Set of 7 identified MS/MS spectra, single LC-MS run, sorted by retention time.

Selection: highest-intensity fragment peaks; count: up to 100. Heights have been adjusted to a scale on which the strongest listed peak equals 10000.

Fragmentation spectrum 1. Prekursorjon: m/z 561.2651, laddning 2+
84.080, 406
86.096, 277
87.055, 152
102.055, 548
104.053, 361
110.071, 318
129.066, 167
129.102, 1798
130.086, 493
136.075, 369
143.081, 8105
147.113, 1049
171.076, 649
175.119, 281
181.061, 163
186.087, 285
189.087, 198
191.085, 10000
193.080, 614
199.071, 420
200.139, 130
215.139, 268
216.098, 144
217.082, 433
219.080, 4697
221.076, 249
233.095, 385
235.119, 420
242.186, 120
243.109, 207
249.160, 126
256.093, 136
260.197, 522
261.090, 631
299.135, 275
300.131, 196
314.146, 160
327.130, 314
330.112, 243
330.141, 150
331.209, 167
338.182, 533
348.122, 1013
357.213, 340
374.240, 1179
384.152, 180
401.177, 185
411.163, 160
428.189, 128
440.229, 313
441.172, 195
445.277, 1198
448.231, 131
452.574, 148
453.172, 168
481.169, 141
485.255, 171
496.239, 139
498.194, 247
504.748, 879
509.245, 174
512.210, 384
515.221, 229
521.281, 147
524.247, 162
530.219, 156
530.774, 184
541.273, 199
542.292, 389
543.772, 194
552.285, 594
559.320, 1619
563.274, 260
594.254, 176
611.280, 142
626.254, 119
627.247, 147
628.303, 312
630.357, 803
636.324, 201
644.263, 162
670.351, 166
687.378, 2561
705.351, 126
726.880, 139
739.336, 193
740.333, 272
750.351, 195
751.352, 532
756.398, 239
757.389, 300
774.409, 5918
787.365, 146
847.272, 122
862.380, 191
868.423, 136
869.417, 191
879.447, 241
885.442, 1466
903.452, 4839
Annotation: 147.113 y1, 260.197 y2, 374.240 y3, 445.277 y4, 559.320 y5, 630.357 y6, 687.378 y7, 774.409 y8, 903.452 y9, 219.080 b2, 348.122 b3, 129.102 y1-H2O, 130.086 y1-NH3, 242.186 y2-H2O, 357.213 y3-NH3, 542.292 y5-NH3, 670.351 y7-NH3, 756.398 y8-H2O, 757.389 y8-NH3, 885.442 y9-H2O, 330.112 b3-H2O, 191.085 a2, 129.066 int(GA), 186.087 int(AN), 189.087 int(ES-CO), 199.071 int(ES-H2O), 216.098 int(SGA), 217.082 int(ES), 233.095 int(ME-CO), 243.109 int(GAN), 261.090 int(ME), 300.131 int(NAN), 314.146 int(GANA), 330.141 int(SGAN), 84.080 K-NH3 immonium, 86.096 L/I immonium, 87.055 N immonium, 102.055 E immonium, 104.053 M immonium
ID: SMESGANANLK (0.99)
Mods: none
Protein: MotA/TolQ/ExbB proton channel family protein (CLI71_07610, A0A0H5B5E1)

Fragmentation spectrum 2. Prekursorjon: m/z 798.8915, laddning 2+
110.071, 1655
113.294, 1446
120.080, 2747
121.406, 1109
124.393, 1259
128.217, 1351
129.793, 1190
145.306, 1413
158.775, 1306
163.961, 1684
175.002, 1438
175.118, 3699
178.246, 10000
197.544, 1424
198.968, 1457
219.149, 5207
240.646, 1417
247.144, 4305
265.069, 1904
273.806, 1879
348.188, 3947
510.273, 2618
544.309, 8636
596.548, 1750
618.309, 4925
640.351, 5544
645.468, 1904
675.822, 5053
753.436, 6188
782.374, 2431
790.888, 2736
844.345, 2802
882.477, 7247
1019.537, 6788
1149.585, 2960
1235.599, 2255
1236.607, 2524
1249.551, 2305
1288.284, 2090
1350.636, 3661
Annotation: 175.118 y1, 640.351 y5, 753.436 y6, 882.477 y7, 1019.537 y8, 510.273 y8^2, 1235.599 y10, 618.309 y10^2, 1350.636 y11, 675.822 y11^2, 247.144 b2, 844.345 b7, 219.149 a2, 110.071 H immonium, 120.080 F immonium, 1236.607 y10 isotope
ID: FVDSEHEINHTLR (0.99)
Mods: none
Protein: Adenylosuccinate synthetase (purA, A0A2G8ICI1)

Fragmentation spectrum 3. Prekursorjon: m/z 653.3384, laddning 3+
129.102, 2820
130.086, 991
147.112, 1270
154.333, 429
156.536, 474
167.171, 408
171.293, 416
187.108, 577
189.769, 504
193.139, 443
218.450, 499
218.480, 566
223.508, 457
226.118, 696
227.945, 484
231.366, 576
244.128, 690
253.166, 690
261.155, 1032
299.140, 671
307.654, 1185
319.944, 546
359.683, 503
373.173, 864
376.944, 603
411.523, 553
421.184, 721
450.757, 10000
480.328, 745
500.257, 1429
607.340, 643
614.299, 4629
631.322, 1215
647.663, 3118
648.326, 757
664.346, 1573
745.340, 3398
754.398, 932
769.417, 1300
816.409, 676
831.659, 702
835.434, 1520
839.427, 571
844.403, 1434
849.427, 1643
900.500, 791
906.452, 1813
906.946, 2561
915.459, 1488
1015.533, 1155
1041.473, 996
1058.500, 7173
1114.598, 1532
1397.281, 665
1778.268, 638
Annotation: 147.112 y1, 261.155 y2, 421.184 y3, 631.322 y5, 900.500 y7, 450.757 y7^2, 1015.533 y8, 1114.598 y9, 607.340 y10^2, 500.257 b4, 614.299 b5, 307.654 b5^2, 745.340 b6, 373.173 b6^2, 844.403 b7, 1058.500 b9, 664.346 b11^2, 769.417 b13^2, 849.427 b14^2, 906.452 b15^2, 129.102 y1-H2O, 130.086 y1-NH3, 244.128 y2-NH3, 299.140 b5-NH3^2, 1041.473 b9-NH3, 816.409 a7, 647.663 prec-NH3^3, 480.328 int(LRPI), 906.946 b15^2 isotope
ID: RTNQNMVVDLRPIC(cam)NK (0.99)
Mods: carbamidomethylation on C14
Protein: DNA-directed RNA polymerase (rpoB, K4LMZ7)

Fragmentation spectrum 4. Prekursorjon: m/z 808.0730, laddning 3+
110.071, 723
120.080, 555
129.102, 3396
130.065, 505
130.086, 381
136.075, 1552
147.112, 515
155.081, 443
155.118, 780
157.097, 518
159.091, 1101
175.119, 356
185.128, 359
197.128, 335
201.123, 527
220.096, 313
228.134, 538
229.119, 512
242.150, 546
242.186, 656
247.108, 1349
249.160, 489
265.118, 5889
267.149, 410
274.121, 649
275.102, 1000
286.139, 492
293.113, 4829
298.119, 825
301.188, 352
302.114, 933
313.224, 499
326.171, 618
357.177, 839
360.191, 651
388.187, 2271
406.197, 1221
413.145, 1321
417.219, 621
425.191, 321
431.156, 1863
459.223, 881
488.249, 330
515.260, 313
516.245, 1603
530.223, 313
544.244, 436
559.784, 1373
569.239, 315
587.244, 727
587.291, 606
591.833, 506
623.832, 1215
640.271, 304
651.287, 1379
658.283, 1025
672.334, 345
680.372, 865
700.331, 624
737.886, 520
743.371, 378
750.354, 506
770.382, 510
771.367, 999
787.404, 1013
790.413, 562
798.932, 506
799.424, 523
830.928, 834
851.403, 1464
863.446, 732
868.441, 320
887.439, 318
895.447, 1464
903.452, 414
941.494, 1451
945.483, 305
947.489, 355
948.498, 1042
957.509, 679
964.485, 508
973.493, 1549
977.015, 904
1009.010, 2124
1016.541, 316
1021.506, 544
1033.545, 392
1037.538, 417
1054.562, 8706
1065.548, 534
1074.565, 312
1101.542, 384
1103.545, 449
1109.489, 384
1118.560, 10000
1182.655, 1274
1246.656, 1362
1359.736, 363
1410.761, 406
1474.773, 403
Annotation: 175.119 y1, 417.219 y4, 651.287 y6, 750.354 y7, 851.403 y8, 964.485 y9, 1021.506 y10, 1118.560 y11, 559.784 y11^2, 1246.656 y12, 623.832 y12^2, 1359.736 y13, 680.372 y13^2, 1474.773 y14, 737.886 y14^2, 830.928 y15^2, 895.447 y16^2, 973.493 y18^2, 1009.010 y19^2, 1065.548 y20^2, 293.113 b2, 406.197 b3, 274.121 y5-NH3^2, 587.291 y6-CH4SO, 787.404 y8-CH4SO, 957.509 y10-CH4SO, 1054.562 y11-CH4SO, 1101.542 y11-NH3, 1182.655 y12-CH4SO, 591.833 y12-CH4SO^2, 1410.761 y14-CH4SO, 798.932 y15-CH4SO^2, 863.446 y16-CH4SO^2, 941.494 y18-CH4SO^2, 977.015 y19-CH4SO^2, 275.102 b2-H2O, 388.187 b3-H2O, 459.223 b4-H2O, 516.245 b5-H2O, 265.118 a2, 129.102 int(GV-CO), 155.081 int(PG), 157.097 int(GV), 185.128 int(LA), 201.123 int(TV), 228.134 int(AGV), 229.119 int(VE), 242.150 int(LAG), 242.186 int(IK), 286.139 int(GVE), 302.114 int(WD), 357.177 int(AGVE), 413.145 int(EWD-H2O), 431.156 int(EWD), 530.223 int(VEWD), 136.075 Y immonium, 159.091 W immonium
ID: EYLAGVEWDIKPGITVSM(ox)GGQR (0.99)
Mods: oxidation on M18

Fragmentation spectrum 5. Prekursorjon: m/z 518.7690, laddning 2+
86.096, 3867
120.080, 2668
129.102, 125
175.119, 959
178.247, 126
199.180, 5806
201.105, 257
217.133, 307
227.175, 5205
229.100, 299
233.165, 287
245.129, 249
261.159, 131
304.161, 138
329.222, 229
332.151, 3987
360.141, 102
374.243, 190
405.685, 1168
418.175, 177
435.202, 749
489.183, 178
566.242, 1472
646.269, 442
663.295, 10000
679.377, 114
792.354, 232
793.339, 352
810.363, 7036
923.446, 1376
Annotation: 175.119 y1, 304.161 y2, 435.202 y3, 566.242 y4, 663.295 y5, 332.151 y5^2, 810.363 y6, 405.685 y6^2, 923.446 y7, 227.175 b2, 374.243 b3, 418.175 y3-NH3, 646.269 y5-NH3, 792.354 y6-H2O, 793.339 y6-NH3, 199.180 a2, 201.105 int(PM-CO), 217.133 int(FP-CO), 229.100 int(PM), 233.165 int(LF-CO), 245.129 int(FP), 261.159 int(LF), 360.141 int(PMM), 489.183 int(PMME), 86.096 L/I immonium, 120.080 F immonium
ID: ILFPMMER (0.99)
Mods: none

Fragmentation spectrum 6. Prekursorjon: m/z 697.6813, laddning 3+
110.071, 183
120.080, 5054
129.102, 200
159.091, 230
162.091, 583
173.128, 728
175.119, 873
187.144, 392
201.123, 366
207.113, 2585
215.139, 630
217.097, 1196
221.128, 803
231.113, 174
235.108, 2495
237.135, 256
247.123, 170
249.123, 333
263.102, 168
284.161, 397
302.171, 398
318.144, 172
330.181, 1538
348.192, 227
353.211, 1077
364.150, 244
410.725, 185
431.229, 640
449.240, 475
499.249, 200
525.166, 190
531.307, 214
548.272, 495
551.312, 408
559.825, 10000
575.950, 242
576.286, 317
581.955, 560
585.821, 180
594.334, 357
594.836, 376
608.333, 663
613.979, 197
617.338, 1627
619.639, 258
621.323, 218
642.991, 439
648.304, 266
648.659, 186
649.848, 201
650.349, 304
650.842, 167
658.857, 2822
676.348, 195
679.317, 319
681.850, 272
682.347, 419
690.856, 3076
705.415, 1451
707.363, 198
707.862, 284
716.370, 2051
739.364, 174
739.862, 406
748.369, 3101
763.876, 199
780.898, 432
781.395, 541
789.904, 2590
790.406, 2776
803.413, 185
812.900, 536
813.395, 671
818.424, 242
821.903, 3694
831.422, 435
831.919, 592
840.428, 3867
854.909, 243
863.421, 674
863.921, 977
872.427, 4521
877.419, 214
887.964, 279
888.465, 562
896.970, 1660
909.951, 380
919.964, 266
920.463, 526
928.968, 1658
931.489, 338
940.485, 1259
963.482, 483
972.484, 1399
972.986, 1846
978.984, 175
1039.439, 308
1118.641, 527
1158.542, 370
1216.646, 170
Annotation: 175.119 y1, 705.415 y5, 353.211 y5^2, 410.725 y6^2, 1118.641 y9, 559.825 y9^2, 617.338 y10^2, 690.856 y11^2, 748.369 y12^2, 821.903 y13^2, 872.427 y14^2, 581.955 y14^3, 928.968 y15^2, 972.484 y16^2, 648.659 y16^3, 235.108 b2, 348.192 b3, 449.240 b4, 803.413 y6-NH3, 551.312 y9-NH3^2, 1216.646 y10-NH3, 608.333 y10-H2O^2, 658.857 y11-CH4SO^2, 681.850 y11-H2O^2, 682.347 y11-NH3^2, 716.370 y12-CH4SO^2, 739.364 y12-H2O^2, 739.862 y12-NH3^2, 789.904 y13-CH4SO^2, 812.900 y13-H2O^2, 813.395 y13-NH3^2, 840.428 y14-CH4SO^2, 863.421 y14-H2O^2, 863.921 y14-NH3^2, 896.970 y15-CH4SO^2, 919.964 y15-H2O^2, 920.463 y15-NH3^2, 940.485 y16-CH4SO^2, 963.482 y16-H2O^2, 217.097 b2-H2O, 330.181 b3-H2O, 431.229 b4-H2O, 207.113 a2, 676.348 prec-CH4SO^3, 173.128 int(SL-CO), 187.144 int(LT-CO), 201.123 int(SL), 215.139 int(LT), 221.128 int(TF-CO), 231.113 int(TF-H2O), 249.123 int(TF), 263.102 int(FD), 284.161 int(SLT-H2O), 302.171 int(SLT), 364.150 int(TFD), 525.166 int(FDM(ox)D), 531.307 int(LFNR), 120.080 F immonium, 790.406 y13-CH4SO^2 isotope, 972.986 y16^2 isotope
ID: FSLTFDM(ox)DGLKDLFNRR (0.99)
Mods: oxidation on M7

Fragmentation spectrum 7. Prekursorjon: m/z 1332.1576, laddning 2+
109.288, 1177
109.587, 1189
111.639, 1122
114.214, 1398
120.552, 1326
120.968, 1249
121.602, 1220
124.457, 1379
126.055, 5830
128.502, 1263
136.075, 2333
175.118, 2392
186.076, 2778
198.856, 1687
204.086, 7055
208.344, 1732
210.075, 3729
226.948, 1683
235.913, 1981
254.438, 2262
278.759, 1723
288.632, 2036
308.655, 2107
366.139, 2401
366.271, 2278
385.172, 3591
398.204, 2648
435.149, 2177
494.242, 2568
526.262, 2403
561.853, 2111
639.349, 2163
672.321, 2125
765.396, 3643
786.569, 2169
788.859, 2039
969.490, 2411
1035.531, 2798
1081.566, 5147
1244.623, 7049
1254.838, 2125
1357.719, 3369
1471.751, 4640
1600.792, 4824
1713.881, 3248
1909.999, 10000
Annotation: 175.118 y1, 526.262 y4, 639.349 y5, 1081.566 y9, 1244.623 y10, 1357.719 y11, 1471.751 y12, 1600.792 y13, 1713.881 y14, 1909.999 y16, 385.172 b4-H2O, 136.075 Y immonium
ID: SDISYSTPVIENLYTNNILTSYR (0.90)
Mods: none

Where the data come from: The sample under study is from Prevotella intermedia ATCC 25611 = DSM 20706. Prevotella intermedia was fractionated into membrane, soluble, detergent-extracted inner membrane and outer membrane vesicle samples to characterise its O-glycoproteome. Some membrane and vesicle samples were partially deglycosylated with trifluoromethanesulfonic acid. Proteins were separated by SDS-PAGE into 12 gel segments, digested and analysed by LC-MS/MS. Conditions of this sample: strain: ATCC 25611. The protease here was trypsin. Source instrument: Orbitrap Fusion Lumos.